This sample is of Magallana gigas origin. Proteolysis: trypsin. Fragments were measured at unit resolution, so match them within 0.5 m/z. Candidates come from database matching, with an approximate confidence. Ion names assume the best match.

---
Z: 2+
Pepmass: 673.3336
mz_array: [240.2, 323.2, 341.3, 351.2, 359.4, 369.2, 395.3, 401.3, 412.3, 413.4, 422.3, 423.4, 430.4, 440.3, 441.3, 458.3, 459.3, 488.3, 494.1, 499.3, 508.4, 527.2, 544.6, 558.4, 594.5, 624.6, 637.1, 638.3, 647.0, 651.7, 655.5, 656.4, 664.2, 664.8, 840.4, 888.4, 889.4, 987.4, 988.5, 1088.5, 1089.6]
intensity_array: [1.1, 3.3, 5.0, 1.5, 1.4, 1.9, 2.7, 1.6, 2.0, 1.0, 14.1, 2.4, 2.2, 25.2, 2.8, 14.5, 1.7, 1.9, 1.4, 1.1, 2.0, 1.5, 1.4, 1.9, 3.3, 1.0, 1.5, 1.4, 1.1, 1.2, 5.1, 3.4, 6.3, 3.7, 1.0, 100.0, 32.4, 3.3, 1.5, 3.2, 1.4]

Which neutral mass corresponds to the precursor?
Multiplying (m/z − 1.00728) by 2 gives a neutral mass of 1344.653 Da.

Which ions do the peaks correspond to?
888.4 is y8, 987.4 is y9 +V, 1088.5 is y10 +T, 594.5 is y11++ +V, 458.3 is b5, 341.3 is b4-H2O, 440.3 is b5-H2O, 430.4 is a5, 459.3 is b5 iso1, 889.4 is y8 iso1, 988.5 is y9 iso1, 1089.6 is y10 iso1

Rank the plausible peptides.
ASVTVPDSTSPER
Estimated confidence: high, 99%

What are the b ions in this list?
b5.